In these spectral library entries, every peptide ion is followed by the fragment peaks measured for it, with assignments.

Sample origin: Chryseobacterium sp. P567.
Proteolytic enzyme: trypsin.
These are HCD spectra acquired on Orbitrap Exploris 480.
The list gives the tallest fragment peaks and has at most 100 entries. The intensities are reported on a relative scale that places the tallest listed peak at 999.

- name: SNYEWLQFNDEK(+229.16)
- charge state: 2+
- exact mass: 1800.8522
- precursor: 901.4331
#Product m/z,abundance,assignment
112.170,23,
112.281,22,
115.050,35,
120.081,29,imm(F)
124.846,22,
136.076,496,imm(Y)
157.061,89,
159.092,388,imm(W)
167.045,35,
170.060,23,
174.087,58,a2+
176.159,30,
185.055,92,b2-NH3+
202.082,999,b2+
230.170,392,cleaved tag
231.113,26,
242.150,79,int LQ
248.139,22,
250.118,46,int NY-CO
255.149,37,
261.087,25,
265.118,73,int YE-CO
270.124,30,
270.145,34,
272.176,133,int WL-CO
278.113,81,int NY
288.134,59,int EW-CO
293.113,297,int YE
298.118,77,int EW-H2O
300.170,82,int WL
313.244,26,
316.129,100,int EW
320.124,207,
330.108,25,
330.270,24,
337.150,45,a3+
343.140,32,
347.135,49,b3-H2O+
348.118,73,b3-NH3+
365.145,441,b3+
376.275,466,y1+
390.129,31,
407.155,75,int NYE
411.202,63,
428.229,47,int WLQ
431.155,49,
434.171,23,
435.145,21,
449.166,93,
459.150,39,
466.193,70,a4+
476.177,76,b4-H2O+
477.159,138,b4-NH3+
479.192,116,int YEW
487.307,84,y2-H2O+
494.188,279,b4+
496.255,32,y6-H2O++
505.318,694,y2+
506.203,29,
562.250,47,
602.334,22,y3-H2O+
617.233,37,
618.225,30,
620.345,300,y3+
634.257,22,
635.245,61,
645.229,30,
652.272,56,a5+
662.255,52,b5-H2O+
663.244,66,b5-NH3+
680.267,147,b5+
717.362,69,y4-NH3+
734.387,584,y4+
745.357,26,
748.334,37,
775.340,24,b6-H2O+
776.330,46,b6-NH3+
777.323,23,
793.351,71,b6+
864.434,49,y5-NH3+
881.455,841,y5+
893.425,26,
974.481,27,
975.468,35,
991.503,138,y6-H2O+
992.492,426,y6-NH3+
1009.513,538,y6+
1020.486,22,
1087.560,47,
1088.564,50,
1105.581,45,y7-NH3+
1122.598,409,y7+
1123.601,519,y7+ 13C
1291.661,29,y8-NH3+
1292.654,45,y8-NH3+ 13C
1308.677,119,y8+
1309.680,261,
1420.710,26,
1437.720,24,y9+
1438.724,69,
END
Probability correct: 0.99

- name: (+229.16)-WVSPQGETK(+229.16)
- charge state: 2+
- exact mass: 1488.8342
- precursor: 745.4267
#Product m/z,abundance,assignment
110.071,37,
136.076,27,
167.118,11,
173.149,31,
175.156,13,
183.149,31,
185.092,18,
187.144,260,
187.155,15,
195.113,10,
202.078,265,
209.164,16,
211.145,15,
213.087,35,
215.139,195,
230.170,280,cleaved tag
310.141,32,
310.213,17,
330.271,10,
342.129,41,
376.276,157,y1+
384.166,17,
388.256,42,a1+
411.187,11,
416.250,134,b1+
439.182,39,
447.313,172,
456.172,18,
472.295,10,
477.324,63,y2+
487.323,20,a2+
508.204,10,
515.318,106,b2+
524.270,17,
524.762,24,
533.275,163,
536.201,18,
553.225,14,
572.795,11,
573.293,20,
574.353,12,a3+
575.349,12,
581.801,999,
591.244,13,
602.350,93,b3+
604.350,16,
606.367,12,y3+
610.376,72,
617.354,26,
619.236,17,
631.351,12,
632.344,34,
646.327,26,
663.389,43,y4+
674.315,35,
674.419,26,
688.296,24,
713.400,13,
716.290,12,
717.423,17,
723.416,15,
724.419,91,
734.380,16,
736.415,30,prec-H2O++
787.327,11,
791.444,13,y5+
827.462,14,b5+
853.459,79,
888.497,144,y6+
933.435,11,
951.467,10,
968.488,99,
975.531,117,y7+
1004.469,12,
1005.464,22,
1007.482,13,
1008.472,15,
1013.522,31,b7+
1065.541,224,
1074.599,58,y8+
1145.570,15,
1162.592,214,
1164.628,13,
1260.685,29,
1317.706,13,
1331.710,15,
1332.712,45,
1333.714,50,
1334.729,69,
1335.723,130,
END
Probability correct: 0.99

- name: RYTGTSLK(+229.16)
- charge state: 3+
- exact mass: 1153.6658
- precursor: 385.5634
#Product m/z,abundance,assignment
110.071,31,
110.096,23,
112.087,20,imm(R-NH3)
113.071,16,
125.071,17,
136.076,19,imm(Y)
141.066,18,
143.082,10,
153.066,19,
155.118,26,
157.108,27,
159.113,44,
171.076,19,
173.128,120,int SL-CO
197.116,14,
201.123,12,int SL
202.078,52,
202.108,19,b3-H2O++
230.170,207,cleaved tag
230.619,14,b4-H2O++
238.155,29,
245.184,18,y2++
248.181,18,
257.171,39,
267.145,46,
275.150,41,
281.143,18,b5-H2O++
292.177,19,a2+
301.656,14,
302.646,26,
303.146,26,b2-NH3+
305.697,14,
310.661,38,
313.244,13,
315.653,18,
320.172,51,b2+
321.213,16,
324.659,14,b6-H2O++
330.271,15,
331.254,25,
345.190,20,
358.198,54,
359.249,23,y1-NH3+
375.273,28,
376.211,11,
376.276,999,y1+
377.194,15,
393.225,25,a3+
403.209,31,b3-H2O+
421.220,61,b3+
434.215,29,
450.246,46,a4+
478.241,172,b4+
489.360,219,y2+
497.826,12,
498.330,20,
498.831,25,
507.267,21,
513.335,22,
534.267,15,
535.260,51,
544.252,13,
544.366,15,
551.294,68,a5+
558.381,13,y3-H2O+
561.278,139,b5-H2O+
576.392,107,y3+
579.289,63,b5+
594.300,20,
604.280,18,
610.388,15,
620.315,39,
621.301,22,
622.292,25,
630.300,24,
636.311,10,
638.326,128,a6+
648.310,129,b6-H2O+
666.321,105,b6+
END
Probability correct: 0.99

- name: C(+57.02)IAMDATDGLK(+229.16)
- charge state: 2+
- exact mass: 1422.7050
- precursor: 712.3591
#Product m/z,abundance,assignment
133.043,93,a1+
155.118,62,
161.038,55,
175.090,33,int AM-CO
183.113,40,
185.128,14,int IA
187.071,12,int DA
201.105,47,
202.077,80,
203.084,23,int AM
228.116,22,
229.100,60,
230.170,95,cleaved tag
246.127,999,a2+
247.074,26,int MD
270.108,12,
274.122,408,b2+
317.164,11,a3+
318.111,67,int AMD
327.149,22,b3-H2O+
328.132,16,
345.159,380,b3+
347.102,11,
376.276,280,y1+
389.149,19,int AMDA
476.200,12,b4+
489.359,68,y2+
546.381,487,y3+
591.224,18,b5+
661.408,208,y4+
744.443,19,y5-H2O+
762.455,239,y5+
815.482,27,y6-H2O+
833.491,227,y6+
930.506,26,y7-H2O+
948.518,269,y7+
1061.547,19,y8-H2O+
1079.559,177,y8+
1132.587,31,y9-H2O+
1150.596,249,y9+
END
Probability correct: 0.99